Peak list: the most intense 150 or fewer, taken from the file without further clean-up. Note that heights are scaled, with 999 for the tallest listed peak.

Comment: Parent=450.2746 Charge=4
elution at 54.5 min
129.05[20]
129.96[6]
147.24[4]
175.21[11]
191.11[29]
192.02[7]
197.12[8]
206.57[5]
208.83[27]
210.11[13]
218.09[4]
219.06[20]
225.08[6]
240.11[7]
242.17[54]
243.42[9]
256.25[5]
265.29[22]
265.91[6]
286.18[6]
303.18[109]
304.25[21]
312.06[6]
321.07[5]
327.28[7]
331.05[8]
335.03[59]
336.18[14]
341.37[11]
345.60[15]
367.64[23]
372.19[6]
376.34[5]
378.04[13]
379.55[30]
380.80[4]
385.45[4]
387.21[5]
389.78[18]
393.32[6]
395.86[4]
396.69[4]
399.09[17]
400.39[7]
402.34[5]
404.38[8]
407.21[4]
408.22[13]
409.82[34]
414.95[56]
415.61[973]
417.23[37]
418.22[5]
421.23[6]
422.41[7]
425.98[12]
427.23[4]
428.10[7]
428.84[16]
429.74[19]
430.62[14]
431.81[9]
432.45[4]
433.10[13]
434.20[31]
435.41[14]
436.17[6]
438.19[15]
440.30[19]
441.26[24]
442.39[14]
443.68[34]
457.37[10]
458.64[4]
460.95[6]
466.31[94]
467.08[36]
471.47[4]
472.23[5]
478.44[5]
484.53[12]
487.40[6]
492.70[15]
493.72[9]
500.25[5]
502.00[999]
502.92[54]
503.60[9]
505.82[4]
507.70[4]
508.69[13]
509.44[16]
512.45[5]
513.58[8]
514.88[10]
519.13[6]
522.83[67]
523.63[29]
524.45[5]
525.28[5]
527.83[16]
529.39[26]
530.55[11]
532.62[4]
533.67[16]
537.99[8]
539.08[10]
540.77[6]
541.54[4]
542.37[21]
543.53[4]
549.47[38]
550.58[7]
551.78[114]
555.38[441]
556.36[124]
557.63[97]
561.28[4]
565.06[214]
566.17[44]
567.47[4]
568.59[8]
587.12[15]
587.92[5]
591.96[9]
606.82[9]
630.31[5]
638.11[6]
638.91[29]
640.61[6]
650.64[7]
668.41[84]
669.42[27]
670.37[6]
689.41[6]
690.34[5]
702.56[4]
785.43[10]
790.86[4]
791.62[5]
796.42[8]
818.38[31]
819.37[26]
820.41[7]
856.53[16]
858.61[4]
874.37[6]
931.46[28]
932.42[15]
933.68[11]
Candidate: VRALDLKPGDRVLFAK (very high)
Mods: none
Precursor mass error: +3.8 ppm
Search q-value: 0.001
Protein match: Co-chaperonin GroES (groES, A0A1E7YR33)
Organism: Acidithiobacillus caldus
Measured neutral mass: 1797.069 Da
Residues the ladder does not order: V1-D5, P8-A15
Matched peaks:
  415.61 y11³⁺
  502.00 y9²⁺
  551.78 b15³⁺
  555.38 b5
  556.36 b5 13C
  668.41 b6
  669.42 b6 13C

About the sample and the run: Species of origin: Acidithiobacillus caldus. Sample details: strain: DSM 8584; genome: GCF_000175575.2; setting: axenic continuous culture, 38 °C; medium: Mackintosh basal salt medium with 5 mM potassium tetrathionate, pH 2.0. The proteins had been digested by trypsin. MS instrument: LTQ Orbitrap Elite | fragmentation: CID. Fragment m/z values are accurate only to about 0.5.